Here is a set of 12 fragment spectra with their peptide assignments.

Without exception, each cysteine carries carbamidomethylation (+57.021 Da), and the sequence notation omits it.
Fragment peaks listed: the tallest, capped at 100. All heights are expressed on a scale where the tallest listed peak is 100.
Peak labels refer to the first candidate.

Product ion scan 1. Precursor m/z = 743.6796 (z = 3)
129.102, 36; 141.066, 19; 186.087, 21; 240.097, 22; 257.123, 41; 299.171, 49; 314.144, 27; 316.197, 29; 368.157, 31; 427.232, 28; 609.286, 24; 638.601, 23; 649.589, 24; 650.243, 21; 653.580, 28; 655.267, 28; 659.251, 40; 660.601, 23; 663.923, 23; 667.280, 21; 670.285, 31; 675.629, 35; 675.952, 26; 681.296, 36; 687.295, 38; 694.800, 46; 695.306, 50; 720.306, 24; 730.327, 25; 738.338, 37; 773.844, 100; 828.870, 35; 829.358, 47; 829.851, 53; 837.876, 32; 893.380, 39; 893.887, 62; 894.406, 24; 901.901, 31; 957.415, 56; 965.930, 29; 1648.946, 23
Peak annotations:
mz,ion
609.286,y6
730.327,y14(2+)
773.844,y15(2+)
837.876,y16(2+)
901.901,y17(2+)
965.930,y18(2+)
299.171,b3
427.232,b4
129.102,y1-H2O
828.870,y16-H2O(2+)
829.358,y16-NH3(2+)
893.380,y17-NH3(2+)
957.415,y18-NH3(2+)
738.338,b14-NH3(2+)
186.087,int(GQ)
257.123,int(QQ)
314.144,int(GQQ)
893.887,y17-NH3(2+)+i
Sequence: LGQQQQSASGQQNHQSSSSNK
P(correct): 0.90
Alternative assignments: none in contention
Formula: C86H141N33O37
Intensity explained: 50%
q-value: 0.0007
Protein match: Ankyrin repeat and KH domain-containing protein mask-1 (mask-1, Q21920)
Position in protein: 2595-2615

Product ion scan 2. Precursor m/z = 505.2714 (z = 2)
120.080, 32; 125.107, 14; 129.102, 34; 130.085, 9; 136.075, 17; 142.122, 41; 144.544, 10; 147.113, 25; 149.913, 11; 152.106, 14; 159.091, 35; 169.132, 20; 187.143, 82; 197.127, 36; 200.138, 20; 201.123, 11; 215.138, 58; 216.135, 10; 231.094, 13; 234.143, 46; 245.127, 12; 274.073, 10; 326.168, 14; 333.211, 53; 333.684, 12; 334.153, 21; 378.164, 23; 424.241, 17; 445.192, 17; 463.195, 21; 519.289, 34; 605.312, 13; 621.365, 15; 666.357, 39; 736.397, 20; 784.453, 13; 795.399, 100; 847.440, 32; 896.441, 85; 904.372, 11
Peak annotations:
mz,ion
147.113,y1
234.143,y2
333.211,y3
519.289,y4
666.357,y5
333.684,y5(2+)
795.399,y6
896.441,y7
215.138,b2
129.102,y1-H2O
130.085,y1-NH3
216.135,y2-H2O
197.127,b2-H2O
326.168,b3-H2O
187.143,a2
231.094,int(TE)
334.153,int(FW)
378.164,int(TEF)
463.195,int(EFW)
120.080,Imm-F
159.091,Imm-W
Sequence: LTEFWVSK
P(correct): 0.99
Alternative assignments: none in contention
Formula: C49H72N10O13
Intensity explained: 71%
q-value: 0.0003
Protein match: ATP-dependent RNA helicase DHX34 (smgl-2, U4PRA5)
Position in protein: 459-466

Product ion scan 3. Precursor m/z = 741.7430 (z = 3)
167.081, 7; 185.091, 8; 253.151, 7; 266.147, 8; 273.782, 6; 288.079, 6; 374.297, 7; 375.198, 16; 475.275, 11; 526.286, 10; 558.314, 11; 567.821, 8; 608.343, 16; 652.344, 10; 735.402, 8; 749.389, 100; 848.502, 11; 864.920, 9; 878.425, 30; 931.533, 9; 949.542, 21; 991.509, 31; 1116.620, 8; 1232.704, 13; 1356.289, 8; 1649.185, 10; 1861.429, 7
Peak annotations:
mz,ion
652.344,y6
749.389,y7
375.198,y7(2+)
878.425,y8
991.509,y9
735.402,b6
848.502,b7
949.542,b8
475.275,b8(2+)
1232.704,b11
931.533,b8-H2O
1116.620,b10-NH3
558.314,b10-H2O(2+)
608.343,b11-NH3(2+)
167.081,int(PS-H2O)
185.091,int(PS)
526.286,int(PSVIE)
Sequence: KIHVQEITPSVIEPSYGIGR
P(correct): 0.90
Alternative assignments: none in contention
Formula: C100H163N27O30
Intensity explained: 81%
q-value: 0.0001
Protein match: Glycine--tRNA ligase (gars-1, Q10039)
Position in protein: 574-593

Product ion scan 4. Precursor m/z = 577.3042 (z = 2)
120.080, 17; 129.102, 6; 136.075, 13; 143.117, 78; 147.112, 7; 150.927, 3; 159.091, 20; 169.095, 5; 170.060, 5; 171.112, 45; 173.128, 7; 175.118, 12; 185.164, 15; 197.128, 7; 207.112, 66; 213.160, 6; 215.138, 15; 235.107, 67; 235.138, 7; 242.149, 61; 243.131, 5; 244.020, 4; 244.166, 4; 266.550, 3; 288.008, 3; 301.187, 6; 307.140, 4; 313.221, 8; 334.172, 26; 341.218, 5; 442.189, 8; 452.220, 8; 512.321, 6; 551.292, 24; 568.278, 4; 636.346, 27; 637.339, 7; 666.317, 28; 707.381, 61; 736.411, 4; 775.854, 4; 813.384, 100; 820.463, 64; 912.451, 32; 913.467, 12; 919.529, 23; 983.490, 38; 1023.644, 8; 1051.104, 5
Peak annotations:
mz,ion
175.118,y1
452.220,y3
551.292,y4
666.317,y5
813.384,y6
912.451,y7
983.490,y8
171.112,b2
242.149,b3
341.218,b4
143.117,a2
313.221,a4
120.080,Imm-F
136.075,Imm-Y
Sequence: GIAVFDVNYR
P(correct): 0.99
Alternative assignments: none in contention
Formula: C53H80N14O15
Intensity explained: 47%
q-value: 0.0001
Protein match: Peptidase S9 prolyl oligopeptidase catalytic domain-containing protein (dpf-4, Q19086)
Position in protein: 431-440

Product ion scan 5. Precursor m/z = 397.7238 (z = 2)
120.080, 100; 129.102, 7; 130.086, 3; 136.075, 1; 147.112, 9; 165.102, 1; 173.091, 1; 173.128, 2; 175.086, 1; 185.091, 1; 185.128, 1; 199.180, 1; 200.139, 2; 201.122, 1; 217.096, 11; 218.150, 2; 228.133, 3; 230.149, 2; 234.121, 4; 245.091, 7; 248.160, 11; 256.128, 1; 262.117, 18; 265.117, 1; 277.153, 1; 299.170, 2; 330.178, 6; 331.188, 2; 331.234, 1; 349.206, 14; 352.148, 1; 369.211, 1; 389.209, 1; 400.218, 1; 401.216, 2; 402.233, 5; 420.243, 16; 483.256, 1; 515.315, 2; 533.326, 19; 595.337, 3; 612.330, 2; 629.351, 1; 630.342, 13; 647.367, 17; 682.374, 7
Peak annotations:
mz,ion
147.112,y1
248.160,y2
349.206,y3
420.243,y4
533.326,y5
647.367,y6
262.117,b2
129.102,y1-H2O
130.086,y1-NH3
230.149,y2-H2O
402.233,y4-H2O
515.315,y5-H2O
630.342,y6-NH3
245.091,b2-NH3
234.121,a2
389.209,precursor-NH3(2+)
173.091,int(AT)
185.128,int(IA)
200.139,int(NI-CO)
228.133,int(NI)
299.170,int(NIA)
400.218,int(NIAT)
120.080,Imm-F
Sequence: FNIATTK
P(correct): 0.99
Alternative assignments: none in contention
Formula: C36H59N9O11
Intensity explained: 83%
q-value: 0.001
Protein match: Structural maintenance of chromosomes protein 1 (him-1, O01789)
Position in protein: 540-546

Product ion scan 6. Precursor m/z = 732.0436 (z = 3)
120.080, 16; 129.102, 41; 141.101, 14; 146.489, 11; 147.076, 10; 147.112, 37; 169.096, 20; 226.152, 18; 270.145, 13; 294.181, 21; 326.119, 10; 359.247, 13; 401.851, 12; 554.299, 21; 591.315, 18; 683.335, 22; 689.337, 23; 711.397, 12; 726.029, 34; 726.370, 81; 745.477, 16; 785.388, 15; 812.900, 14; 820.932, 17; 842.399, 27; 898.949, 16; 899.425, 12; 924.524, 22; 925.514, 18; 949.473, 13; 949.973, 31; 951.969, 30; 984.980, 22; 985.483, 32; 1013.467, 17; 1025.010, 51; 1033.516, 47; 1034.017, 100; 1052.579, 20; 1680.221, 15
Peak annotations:
mz,ion
147.112,y1
294.181,y2
554.299,y4
924.524,y7
1052.579,y8
591.315,y9(2+)
842.399,y14(2+)
898.949,y15(2+)
949.473,y16(2+)
984.980,y17(2+)
1033.516,y18(2+)
689.337,y18(3+)
226.152,b2
1013.467,b10
129.102,y1-H2O
683.335,y11-H2O(2+)
1025.010,y18-NH3(2+)
985.483,a10
726.029,precursor-H2O(3+)
726.370,precursor-NH3(3+)
141.101,int(PA-CO)
169.096,int(PA)
270.145,int(PAT)
120.080,Imm-F
1034.017,y18(2+)+i
Sequence: KPATLDANSDEQTLRPYFK
P(correct): 0.99
Alternative assignments: none in contention
Formula: C97H152N26O32
Intensity explained: 76%
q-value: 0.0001
Protein match: AAA+ ATPase domain-containing protein (CELE_F56F11.4, Q8MXF1)
Position in protein: 33-51

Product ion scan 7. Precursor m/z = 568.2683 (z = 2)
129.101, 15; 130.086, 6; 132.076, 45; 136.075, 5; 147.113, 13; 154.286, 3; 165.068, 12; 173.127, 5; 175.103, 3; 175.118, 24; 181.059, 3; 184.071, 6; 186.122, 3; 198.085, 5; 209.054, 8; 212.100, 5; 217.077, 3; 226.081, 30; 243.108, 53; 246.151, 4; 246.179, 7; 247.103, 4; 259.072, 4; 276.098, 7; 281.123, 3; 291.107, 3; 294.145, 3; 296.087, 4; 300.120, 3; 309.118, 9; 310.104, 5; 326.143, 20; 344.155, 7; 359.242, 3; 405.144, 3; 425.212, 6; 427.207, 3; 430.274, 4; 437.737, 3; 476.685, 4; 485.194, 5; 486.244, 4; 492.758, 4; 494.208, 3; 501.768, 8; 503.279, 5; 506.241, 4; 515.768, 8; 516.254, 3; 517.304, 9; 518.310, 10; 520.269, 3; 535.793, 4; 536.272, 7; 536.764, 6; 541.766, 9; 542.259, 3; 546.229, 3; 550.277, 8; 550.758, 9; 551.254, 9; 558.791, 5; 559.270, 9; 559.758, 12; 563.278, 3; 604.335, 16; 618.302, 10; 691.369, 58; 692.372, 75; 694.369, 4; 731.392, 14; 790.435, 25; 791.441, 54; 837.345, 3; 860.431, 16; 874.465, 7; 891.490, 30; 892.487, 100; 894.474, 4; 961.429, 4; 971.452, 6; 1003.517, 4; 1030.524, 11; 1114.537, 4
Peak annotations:
mz,ion
147.113,y1
246.179,y2
503.279,y4
618.302,y5
731.392,y6
860.431,y7
276.098,b2
405.144,b3
129.101,y1-H2O
130.086,y1-NH3
971.452,y8-NH3
486.244,y8-NH3(2+)
212.100,b2-CH4SO
259.072,b2-NH3
559.270,precursor-H2O(2+)
559.758,precursor-NH3(2+)
Sequence: M(ox)QEIDQEVK
P(correct): 0.90
Alternative assignments: none in contention
Formula: C46H78N12O19S
Intensity explained: 14%
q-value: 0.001
Protein match: WD_REPEATS_REGION domain-containing protein (tcab-1, Q8WQB4)
Position in protein: 77-85

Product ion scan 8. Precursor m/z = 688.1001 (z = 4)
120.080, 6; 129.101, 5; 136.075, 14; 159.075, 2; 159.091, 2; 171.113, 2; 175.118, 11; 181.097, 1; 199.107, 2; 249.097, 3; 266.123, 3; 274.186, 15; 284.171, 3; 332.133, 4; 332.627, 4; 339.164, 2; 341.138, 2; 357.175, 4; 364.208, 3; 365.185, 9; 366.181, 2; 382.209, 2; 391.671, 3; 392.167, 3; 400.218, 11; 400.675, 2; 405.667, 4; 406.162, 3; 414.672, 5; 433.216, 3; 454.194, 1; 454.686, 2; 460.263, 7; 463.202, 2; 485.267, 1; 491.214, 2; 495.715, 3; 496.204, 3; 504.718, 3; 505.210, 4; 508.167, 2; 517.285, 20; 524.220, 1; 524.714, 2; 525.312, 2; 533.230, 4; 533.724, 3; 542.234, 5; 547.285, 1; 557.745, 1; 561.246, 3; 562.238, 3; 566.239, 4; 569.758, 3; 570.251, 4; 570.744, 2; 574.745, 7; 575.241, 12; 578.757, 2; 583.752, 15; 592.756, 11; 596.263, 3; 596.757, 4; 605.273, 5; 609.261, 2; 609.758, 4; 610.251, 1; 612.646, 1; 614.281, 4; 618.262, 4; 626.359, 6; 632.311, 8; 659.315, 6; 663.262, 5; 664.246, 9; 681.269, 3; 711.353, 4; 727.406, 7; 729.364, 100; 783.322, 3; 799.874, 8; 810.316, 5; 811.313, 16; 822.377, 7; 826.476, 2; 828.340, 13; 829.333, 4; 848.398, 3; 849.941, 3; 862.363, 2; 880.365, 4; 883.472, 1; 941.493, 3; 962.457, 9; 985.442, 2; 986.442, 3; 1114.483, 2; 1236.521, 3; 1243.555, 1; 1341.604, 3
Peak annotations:
mz,ion
284.171,y2
525.312,y4
626.359,y5
727.406,y6
364.208,y6(2+)
826.476,y7
941.493,y8
433.216,b3
659.315,b5
822.377,b6
985.442,b7
1114.483,b8
557.745,b8(2+)
1341.604,b10
799.874,b12(2+)
848.398,b13(2+)
962.457,b15(2+)
129.101,y1-H2O
120.080,Imm-F
136.075,Imm-Y
986.442,b7+i
Sequence: RFEPEYYEQVKEPIDVTTIQHK
P(correct): 0.99
Alternative assignments: none in contention
Formula: C125H189N31O39
Intensity explained: 18%
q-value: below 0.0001
Protein match: Bromo domain-containing protein (pbrm-1, G5EEY5)
Position in protein: 76-97

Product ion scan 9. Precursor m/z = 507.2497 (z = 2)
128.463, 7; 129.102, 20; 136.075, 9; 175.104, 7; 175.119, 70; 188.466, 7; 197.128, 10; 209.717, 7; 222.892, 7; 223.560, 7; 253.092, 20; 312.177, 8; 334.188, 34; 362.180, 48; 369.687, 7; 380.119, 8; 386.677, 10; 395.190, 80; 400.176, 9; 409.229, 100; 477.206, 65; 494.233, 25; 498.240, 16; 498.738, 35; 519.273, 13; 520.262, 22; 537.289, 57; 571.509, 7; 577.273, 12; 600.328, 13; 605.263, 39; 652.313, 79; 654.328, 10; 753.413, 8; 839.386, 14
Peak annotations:
mz,ion
175.119,y1
312.177,y2
409.229,y3
537.289,y4
652.313,y5
395.190,y6(2+)
362.180,b3
477.206,b4
605.263,b5
839.386,b7
519.273,y4-H2O
520.262,y4-NH3
386.677,y6-NH3(2+)
197.128,a2
334.188,a3
577.273,a5
498.240,precursor-H2O(2+)
498.738,precursor-NH3(2+)
253.092,int(HD)
494.233,int(LHDQ)
Sequence: (pyro)-QLHDQPHR
P(correct): 0.99
Alternative assignments: none in contention
Formula: C43H64N16O13
Intensity explained: 85%
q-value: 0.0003
Protein match: Vitellogenin-1 (vit-1, P55155)
Position in protein: 1146-1153

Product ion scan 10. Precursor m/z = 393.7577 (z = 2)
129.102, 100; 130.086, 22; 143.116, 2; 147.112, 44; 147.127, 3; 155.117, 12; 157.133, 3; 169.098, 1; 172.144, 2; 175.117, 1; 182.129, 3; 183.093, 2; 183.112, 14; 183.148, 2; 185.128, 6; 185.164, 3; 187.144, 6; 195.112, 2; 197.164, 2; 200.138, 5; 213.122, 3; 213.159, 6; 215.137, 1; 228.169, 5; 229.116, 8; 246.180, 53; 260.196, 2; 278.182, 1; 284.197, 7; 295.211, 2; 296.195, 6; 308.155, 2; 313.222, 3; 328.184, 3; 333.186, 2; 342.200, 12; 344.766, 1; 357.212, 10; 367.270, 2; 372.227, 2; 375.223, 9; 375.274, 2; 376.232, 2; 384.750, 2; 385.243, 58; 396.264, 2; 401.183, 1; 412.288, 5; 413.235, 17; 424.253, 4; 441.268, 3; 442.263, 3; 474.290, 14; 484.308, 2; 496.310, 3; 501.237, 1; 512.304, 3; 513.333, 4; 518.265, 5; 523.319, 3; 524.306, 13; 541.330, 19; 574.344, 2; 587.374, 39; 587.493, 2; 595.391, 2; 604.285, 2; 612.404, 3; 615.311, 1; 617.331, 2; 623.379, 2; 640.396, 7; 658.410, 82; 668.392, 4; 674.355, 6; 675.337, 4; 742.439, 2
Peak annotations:
mz,ion
147.112,y1
246.180,y2
375.223,y3
474.290,y4
587.374,y5
658.410,y6
200.138,b2
313.222,b3
412.288,b4
541.330,b5
640.396,b6
129.102,y1-H2O
130.086,y1-NH3
228.169,y2-H2O
357.212,y3-H2O
182.129,b2-H2O
183.112,b2-NH3
295.211,b3-H2O
296.195,b3-NH3
523.319,b5-H2O
524.306,b5-NH3
623.379,b6-NH3
172.144,a2
513.333,a5
612.404,a6
384.750,precursor-H2O(2+)
385.243,precursor-NH3(2+)
157.133,int(AL-CO)
185.128,int(AL)
185.164,int(LV-CO)
213.159,int(LV)
229.116,int(VE)
284.197,int(ALV)
328.184,int(VEV)
342.200,int(LVE)
413.235,int(ALVE)
441.268,int(LVEV)
Sequence: KALVEVK
P(correct): 0.99
Alternative assignments: none in contention
Formula: C36H67N9O10
Intensity explained: 85%
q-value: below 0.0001
Protein match: Large ribosomal subunit protein eL27 (rpl-27, P91914)
Position in protein: 109-115

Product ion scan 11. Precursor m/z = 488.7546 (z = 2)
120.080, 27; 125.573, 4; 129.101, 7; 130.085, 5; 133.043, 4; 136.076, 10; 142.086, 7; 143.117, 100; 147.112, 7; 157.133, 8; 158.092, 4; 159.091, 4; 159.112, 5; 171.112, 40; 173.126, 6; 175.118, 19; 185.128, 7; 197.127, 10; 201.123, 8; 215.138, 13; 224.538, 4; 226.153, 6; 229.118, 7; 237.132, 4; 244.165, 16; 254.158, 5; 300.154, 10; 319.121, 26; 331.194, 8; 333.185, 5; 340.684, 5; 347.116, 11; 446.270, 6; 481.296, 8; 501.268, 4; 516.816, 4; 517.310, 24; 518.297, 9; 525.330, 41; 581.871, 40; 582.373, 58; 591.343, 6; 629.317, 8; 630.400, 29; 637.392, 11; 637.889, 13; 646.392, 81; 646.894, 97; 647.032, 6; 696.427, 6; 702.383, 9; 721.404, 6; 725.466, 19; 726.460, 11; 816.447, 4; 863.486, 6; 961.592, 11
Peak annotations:
mz,ion
175.118,y1
333.185,y3
446.270,y4
517.310,y5
630.400,y6
347.116,b2
158.092,y1-NH3
133.043,a1
319.121,a2
159.091,Imm-W
Sequence: CWLALASR
P(correct): 0.90
Alternative assignments: none in contention
Formula: C43H69N13O11S
Intensity explained: 14%
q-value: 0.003
Protein match: Mannosyl-oligosaccharide glucosidase (mogs-1, Q19426)
Position in protein: 553-560

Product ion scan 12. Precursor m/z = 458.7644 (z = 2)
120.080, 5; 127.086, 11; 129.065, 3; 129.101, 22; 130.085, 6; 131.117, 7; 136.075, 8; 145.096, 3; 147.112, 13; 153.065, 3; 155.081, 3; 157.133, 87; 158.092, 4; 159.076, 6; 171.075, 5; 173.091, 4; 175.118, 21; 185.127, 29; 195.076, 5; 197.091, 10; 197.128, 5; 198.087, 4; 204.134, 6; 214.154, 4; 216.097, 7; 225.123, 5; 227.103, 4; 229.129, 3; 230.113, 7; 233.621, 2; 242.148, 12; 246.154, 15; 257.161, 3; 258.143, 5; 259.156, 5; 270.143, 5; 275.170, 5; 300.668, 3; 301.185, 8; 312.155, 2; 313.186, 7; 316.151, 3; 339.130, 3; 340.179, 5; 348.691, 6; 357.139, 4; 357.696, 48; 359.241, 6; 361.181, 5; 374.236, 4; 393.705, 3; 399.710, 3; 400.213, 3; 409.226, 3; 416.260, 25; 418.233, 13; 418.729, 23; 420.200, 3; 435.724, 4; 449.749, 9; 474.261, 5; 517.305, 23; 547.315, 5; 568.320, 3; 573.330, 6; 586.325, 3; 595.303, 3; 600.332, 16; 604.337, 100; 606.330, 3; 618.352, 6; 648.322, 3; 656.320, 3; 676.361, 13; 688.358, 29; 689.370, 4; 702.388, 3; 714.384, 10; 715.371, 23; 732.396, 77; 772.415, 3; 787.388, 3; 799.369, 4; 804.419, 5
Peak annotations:
mz,ion
175.118,y1
246.154,y2
359.241,y3
416.260,y4
517.305,y5
259.156,y5(2+)
604.337,y6
732.396,y7
185.127,b2
313.186,b3
400.213,b4
158.092,y1-NH3
229.129,y2-NH3
586.325,y6-H2O
714.384,y7-H2O
715.371,y7-NH3
357.696,y7-H2O(2+)
157.133,a2
159.076,int(TG)
198.087,int(QS-H2O)
214.154,int(LQ-CO)
216.097,int(QS)
242.148,int(LQ)
Sequence: ALQSTGLAR
P(correct): 0.99
Alternative assignments: none in contention
Formula: C38H69N13O13
Intensity explained: 58%
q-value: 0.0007
Protein match: RRM domain-containing protein (cfim-2, C1P629)
Position in protein: 105-113

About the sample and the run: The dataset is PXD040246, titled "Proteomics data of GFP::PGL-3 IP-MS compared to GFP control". The sample was taken from Caenorhabditis elegans. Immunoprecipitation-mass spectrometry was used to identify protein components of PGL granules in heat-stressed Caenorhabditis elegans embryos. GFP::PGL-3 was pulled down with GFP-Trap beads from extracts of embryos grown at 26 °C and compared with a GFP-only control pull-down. For digestion, trypsin was used. Spectra were acquired by HCD fragmentation; the instrument was Orbitrap Exploris 480.